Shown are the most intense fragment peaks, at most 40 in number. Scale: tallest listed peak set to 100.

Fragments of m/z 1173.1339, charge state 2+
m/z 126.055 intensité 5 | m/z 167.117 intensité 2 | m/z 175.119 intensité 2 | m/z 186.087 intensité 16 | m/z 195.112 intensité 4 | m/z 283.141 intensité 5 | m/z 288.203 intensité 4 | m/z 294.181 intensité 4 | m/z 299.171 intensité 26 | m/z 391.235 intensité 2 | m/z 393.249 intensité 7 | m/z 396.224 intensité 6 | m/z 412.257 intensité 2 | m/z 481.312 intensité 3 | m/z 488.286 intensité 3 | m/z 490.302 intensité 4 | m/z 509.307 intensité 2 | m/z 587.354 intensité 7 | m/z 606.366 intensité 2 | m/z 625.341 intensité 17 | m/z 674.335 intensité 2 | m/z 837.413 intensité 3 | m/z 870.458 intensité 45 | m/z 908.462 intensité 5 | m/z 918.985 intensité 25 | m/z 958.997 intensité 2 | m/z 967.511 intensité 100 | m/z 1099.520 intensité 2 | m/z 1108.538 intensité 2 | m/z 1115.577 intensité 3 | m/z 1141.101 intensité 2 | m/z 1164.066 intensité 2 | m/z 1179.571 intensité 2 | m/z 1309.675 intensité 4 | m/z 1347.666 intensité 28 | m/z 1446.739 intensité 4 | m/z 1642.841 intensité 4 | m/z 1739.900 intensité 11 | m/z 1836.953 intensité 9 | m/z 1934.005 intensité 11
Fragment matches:
167.117: int(PP-28)
175.119: y1
186.087: b2
195.112: int(PP)
288.203: y2
294.181: int(PPV)
299.171: b3
391.235: int(PPPV)
393.249: int(PPVV)
412.257: b4
481.312: a5
488.286: y4
490.302: int(PPPVV)
509.307: b5
587.354: int(PPPPVV)
606.366: b6
625.341: y5
674.335: y13(2+)
837.413: y7
870.458: y17(2+)
908.462: y8
918.985: y18(2+)
958.997: y19-17(2+)
967.511: y19(2+)
1108.538: y10
1179.571: y11
1347.666: y13
1446.739: y14
1642.841: y16
1739.900: y17
1836.953: y18
1934.005: y19
Interpretation: GQLLPPPPVVPAAAEAPDHAELR
How sure: 0.99
Mods: none | Elemental formula: C106H169N29O31 | Theoretical neutral mass: 2344.2539 Da | Neutral mass: 2344.253 Da | Order taken from the database: G1-Q2, P8-V9, P11-A12, A14-E15, P17-D18, A20-E21

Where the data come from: Recorded for this sample: run type: standard. Dissociation method: HCD. Origin: chemical peptide synthesis.